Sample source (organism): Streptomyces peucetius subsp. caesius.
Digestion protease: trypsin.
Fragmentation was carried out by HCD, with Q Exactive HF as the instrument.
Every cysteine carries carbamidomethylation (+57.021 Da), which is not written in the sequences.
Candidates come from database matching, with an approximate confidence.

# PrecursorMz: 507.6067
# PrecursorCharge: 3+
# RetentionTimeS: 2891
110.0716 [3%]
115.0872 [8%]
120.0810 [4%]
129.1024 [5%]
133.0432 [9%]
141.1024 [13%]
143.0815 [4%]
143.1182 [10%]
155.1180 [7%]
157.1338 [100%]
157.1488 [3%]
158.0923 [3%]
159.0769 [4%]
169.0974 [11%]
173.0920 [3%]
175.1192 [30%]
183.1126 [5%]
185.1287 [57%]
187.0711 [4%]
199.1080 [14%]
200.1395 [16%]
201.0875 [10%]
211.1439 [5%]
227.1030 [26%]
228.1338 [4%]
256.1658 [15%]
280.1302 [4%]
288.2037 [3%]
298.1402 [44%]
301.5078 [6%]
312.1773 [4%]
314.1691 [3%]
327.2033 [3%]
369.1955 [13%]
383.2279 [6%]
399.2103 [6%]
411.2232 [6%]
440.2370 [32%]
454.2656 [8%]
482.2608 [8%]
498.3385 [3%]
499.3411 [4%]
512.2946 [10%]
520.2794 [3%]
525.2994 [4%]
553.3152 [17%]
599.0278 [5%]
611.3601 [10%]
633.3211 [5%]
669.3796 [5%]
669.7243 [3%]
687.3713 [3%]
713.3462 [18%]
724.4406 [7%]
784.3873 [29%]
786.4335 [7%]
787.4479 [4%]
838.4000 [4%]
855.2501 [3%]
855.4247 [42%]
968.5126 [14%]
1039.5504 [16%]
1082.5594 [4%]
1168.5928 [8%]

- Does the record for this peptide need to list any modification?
  No modification to report.

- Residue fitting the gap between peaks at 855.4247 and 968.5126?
  Spacing 113.0879 -> leucine or isoleucine (L/I), residue mass 113.0841.

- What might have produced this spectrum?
  AIAPEALAACIAGHR [confident]

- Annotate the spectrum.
  157.1338 a2
185.1287 b2
298.1402 internal APE
855.4247 y8
440.2370 y4
175.1192 y1
784.3873 y7
227.1030 internal PE
713.3462 y6
553.3152 y5
1039.5504 y10
256.1658 b3
968.5126 y9
199.1080 internal PE-CO
369.1955 y3
141.1024 internal AP-CO
169.0974 internal AP
201.0875 internal EA
133.0432 Imm-C(cam)
1168.5928 y11
115.0872 internal AA-CO
482.2608 b5
454.2656 a5
411.2232 internal IAPE
633.3211 y12(2+)
143.0815 internal AA
280.1302 internal APE-H2O
838.4000 y8-NH3
312.1773 y2
110.0716 Imm-H
520.2794 y10(2+)
158.0923 y1-NH3
173.0920 internal EA-CO
327.2033 internal ALAA
314.1691 internal EAL

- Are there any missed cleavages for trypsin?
  Missed cleavages: none.

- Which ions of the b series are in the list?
  b2, b3 and b5.

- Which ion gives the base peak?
  You are looking at a2 at m/z 157.1338, which corresponds to the first 2 residues (AI), charge 1+, minus CO.